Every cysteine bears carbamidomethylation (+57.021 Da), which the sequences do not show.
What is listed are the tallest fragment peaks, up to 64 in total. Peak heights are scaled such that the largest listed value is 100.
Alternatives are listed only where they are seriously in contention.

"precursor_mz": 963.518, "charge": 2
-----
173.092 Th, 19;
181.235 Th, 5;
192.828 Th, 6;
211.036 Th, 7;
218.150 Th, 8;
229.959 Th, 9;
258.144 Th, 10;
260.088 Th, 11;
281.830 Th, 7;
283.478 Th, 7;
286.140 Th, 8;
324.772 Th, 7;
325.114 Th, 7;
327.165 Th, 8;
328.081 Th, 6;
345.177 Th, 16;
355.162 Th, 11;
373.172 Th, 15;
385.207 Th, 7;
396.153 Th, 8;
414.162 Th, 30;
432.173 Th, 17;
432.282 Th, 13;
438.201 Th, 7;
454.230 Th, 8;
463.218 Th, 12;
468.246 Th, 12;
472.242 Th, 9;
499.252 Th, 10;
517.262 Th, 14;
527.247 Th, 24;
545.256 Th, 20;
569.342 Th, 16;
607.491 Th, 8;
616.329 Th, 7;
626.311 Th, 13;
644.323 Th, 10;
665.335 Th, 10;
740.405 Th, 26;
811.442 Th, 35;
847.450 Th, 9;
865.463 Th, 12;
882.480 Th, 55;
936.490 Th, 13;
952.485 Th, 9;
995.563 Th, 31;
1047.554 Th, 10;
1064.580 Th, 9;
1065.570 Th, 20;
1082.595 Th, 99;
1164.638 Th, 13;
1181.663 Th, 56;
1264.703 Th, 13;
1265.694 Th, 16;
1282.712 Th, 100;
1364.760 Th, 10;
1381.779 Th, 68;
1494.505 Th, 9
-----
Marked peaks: y2 (218.150), y4 (432.282), y5 (569.342), y7 (740.405), y8 (811.442), y9 (882.480), y10 (995.563), y11 (1082.595), y12 (1181.663), y13 (1282.712), y14 (1381.779), b2 (173.092), b5 (432.173), b6 (545.256), b7 (644.323), y11-H2O (1064.580), y11-NH3 (1065.570), y12-NH3 (1164.638), y13-H2O (1264.703), y13-NH3 (1265.694), y14-NH3 (1364.760), b5-H2O (414.162), b6-H2O (527.247), b7-H2O (626.311), a6 (517.262), a7 (616.329), int SN[+0.9840]G (260.088), int N[+0.9840]GI (286.140), int SN[+0.9840]GI (373.172), int N[+0.9840]GIV (385.207)
Sequences that fit:
1. TASN[+0.9840]GIVTVSLAAGNHTIAK (fairly high, 95%)
Share of listed intensity explained: 76% | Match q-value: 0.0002 | From protein: Candidate pectin or pectate lyase (Fjoh_1231, A5FKK5) | Location: 796-815 | Neutral mass: 1925.021 Da | Stretches of unproven order: T1-A2, S3-G5, G14-N15, T17-I18, A19-K20

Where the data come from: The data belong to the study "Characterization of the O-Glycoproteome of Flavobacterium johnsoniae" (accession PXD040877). The origin of the sample is Flavobacterium johnsoniae UW101. Experimental condition: strain: UW101; extract: SDS-PAGE gel bands, trypsin digest. Peptides were produced with trypsin as the protease. The data come from Orbitrap Fusion Lumos.